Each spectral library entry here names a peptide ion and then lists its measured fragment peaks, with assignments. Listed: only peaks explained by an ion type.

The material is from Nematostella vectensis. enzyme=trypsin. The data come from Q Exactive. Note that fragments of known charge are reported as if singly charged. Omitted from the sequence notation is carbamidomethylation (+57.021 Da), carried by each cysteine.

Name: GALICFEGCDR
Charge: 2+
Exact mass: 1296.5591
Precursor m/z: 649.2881
101.071 93 "a2"
102.055 87 "imm E"
120.081 104 "imm F"
129.066 79 "b2"
133.043 81 "imm C(cam)"
175.119 140 "y1"
242.150 623 "b3"
290.146 36 "y2"
327.238 69 "a4"
355.234 38 "b4"
507.199 246 "y4"
636.238 172 "y5"
783.307 423 "y6"
926.312 43 "y7-NH3"
943.337 1000 "y7"
1056.420 244 "y8"
Reliability: very strong, 99%